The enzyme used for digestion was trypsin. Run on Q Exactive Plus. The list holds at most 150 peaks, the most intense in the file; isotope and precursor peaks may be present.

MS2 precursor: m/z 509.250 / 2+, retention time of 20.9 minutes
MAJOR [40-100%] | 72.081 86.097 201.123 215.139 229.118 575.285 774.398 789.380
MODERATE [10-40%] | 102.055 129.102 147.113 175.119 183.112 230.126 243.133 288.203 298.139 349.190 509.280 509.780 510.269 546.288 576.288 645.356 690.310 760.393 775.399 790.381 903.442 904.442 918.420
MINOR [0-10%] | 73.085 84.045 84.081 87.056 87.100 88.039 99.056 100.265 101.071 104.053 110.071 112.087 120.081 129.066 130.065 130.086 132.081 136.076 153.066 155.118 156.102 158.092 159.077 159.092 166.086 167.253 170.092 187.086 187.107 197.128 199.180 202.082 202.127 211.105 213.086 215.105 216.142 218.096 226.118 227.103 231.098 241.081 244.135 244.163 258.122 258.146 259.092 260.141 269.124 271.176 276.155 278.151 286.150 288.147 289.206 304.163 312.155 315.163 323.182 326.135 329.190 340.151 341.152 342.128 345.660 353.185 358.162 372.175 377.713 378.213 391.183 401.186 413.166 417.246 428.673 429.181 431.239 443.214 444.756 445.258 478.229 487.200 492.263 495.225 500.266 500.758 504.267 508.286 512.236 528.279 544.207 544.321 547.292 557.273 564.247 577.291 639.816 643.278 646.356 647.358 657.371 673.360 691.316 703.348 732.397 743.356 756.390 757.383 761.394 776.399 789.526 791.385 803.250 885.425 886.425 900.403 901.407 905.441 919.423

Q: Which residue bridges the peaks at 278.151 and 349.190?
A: The two peaks differ by 71.039; this matches alanine (A), residue mass 71.037.

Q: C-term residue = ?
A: The residue is lysine (K).

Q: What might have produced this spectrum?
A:
1. VEVDPEAMK 99%

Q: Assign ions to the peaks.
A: 72.08: Imm-V; 201.12: a2; 575.29: y5; 229.12: b2; 789.38: y7; 576.29: y5 isotope; 690.31: y6; 102.06: Imm-E; 790.38: y7 isotope; 129.10: y1-18; 298.14: internal PEA; 349.19: y3; 918.42: y8; 147.11: y1; 84.08: Imm-K-17; 84.05: Imm-E-18; 202.13: a2 isotope; 429.18: internal PEAM; 227.10: internal PE; 288.15: y5^2; 88.04: Imm-D; 278.15: y2; 691.32: y6 isotope; 413.17: internal DPEA; 919.42: y8 isotope; 130.09: y1-17; 73.09: Imm-V isotope; 312.16: internal VDP; 577.29: y5 2nd isotope; 104.05: Imm-M; 900.40: y8-18; 211.11: b2-18; 345.66: y6^2; 213.09: internal DP; 478.23: y4; 342.13: internal DPE; 791.39: y7 2nd isotope; 901.41: y8-18 isotope; 557.27: y5-18; 260.14: y2-18; 443.21: b4
Looks chimeric with: IEEVEEIR, 2+, precursor 508.77. Ions: 175.12: y1; 243.13: b2; 288.20: y2; 372.18: b3; 417.25: y3; 546.29: y4; 645.36: y5; 774.40: y6; 903.44: y7